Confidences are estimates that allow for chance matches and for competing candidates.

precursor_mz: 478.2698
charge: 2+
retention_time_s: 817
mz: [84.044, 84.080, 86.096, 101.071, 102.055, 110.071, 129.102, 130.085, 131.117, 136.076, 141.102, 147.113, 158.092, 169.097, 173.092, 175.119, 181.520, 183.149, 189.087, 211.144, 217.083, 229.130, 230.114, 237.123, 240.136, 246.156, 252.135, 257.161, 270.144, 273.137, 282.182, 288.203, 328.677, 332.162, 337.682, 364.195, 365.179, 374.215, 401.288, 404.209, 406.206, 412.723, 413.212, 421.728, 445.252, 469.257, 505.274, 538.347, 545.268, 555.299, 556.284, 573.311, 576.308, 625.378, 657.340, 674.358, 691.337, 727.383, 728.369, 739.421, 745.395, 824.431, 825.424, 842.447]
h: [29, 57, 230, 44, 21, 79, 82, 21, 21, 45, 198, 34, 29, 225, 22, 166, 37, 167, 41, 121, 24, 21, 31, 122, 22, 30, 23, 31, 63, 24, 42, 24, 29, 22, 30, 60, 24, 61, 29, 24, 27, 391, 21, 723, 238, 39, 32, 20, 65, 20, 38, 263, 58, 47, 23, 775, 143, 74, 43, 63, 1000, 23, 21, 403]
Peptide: LPATQAQAR
Conf.: 99%
Elemental formula: C40H70N14O13 | Calculated monoisotopic mass: 954.5247 Da | Backbone bonds with an ion: 8 of 8 | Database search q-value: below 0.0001 | Protein: Uncharacterized protein (TGME49_257430, A0A125YXV7) | Position in protein: 949-957 | Protein's organism: Toxoplasma gondii
Assignments: imm Q-NH3 at 84.044 | imm L/I at 86.096 | imm Q at 101.071 | internal-PA-CO at 141.102 | y1-NH3 at 158.092 | internal-PA at 169.097 | internal-AT at 173.092 | y1 at 175.119 | a2 at 183.149 | b2 at 211.144 | y2-NH3 at 229.130 | internal-TQ at 230.114 | y2 at 246.156 | internal-PAT-H2O at 252.135 | internal-PAT at 270.144 | b3 at 282.182 | y6-H2O++ at 328.677 | y6++ at 337.682 | y7-H2O++ at 364.195 | y3 at 374.215 | y8-H2O++ at 412.723 | y8-NH3++ at 413.212 | y8++ at 421.728 | y4 at 445.252 | y5-NH3 at 556.284 | y5 at 573.311 | y6 at 674.358 | y7-H2O at 727.383 | y7-NH3 at 728.369 | y7 at 745.395 | y8-H2O at 824.431 | y8-NH3 at 825.424 | y8 at 842.447
Another precursor seems to contribute: SENSHLLR/2 at m/z 478.25, with b2 at 217.083 | y2 at 288.203 | y3 at 401.288 | y4 at 538.347 | y5 at 625.378 | y6 at 739.421

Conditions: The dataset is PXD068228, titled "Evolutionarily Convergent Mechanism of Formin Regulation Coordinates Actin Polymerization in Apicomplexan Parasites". The sample comes from Toxoplasma gondii ME49. Sample details: strain: ME49; extract: in-gel tryptic digest. The sample was digested using trypsin. Analysis was carried out on Orbitrap Eclipse.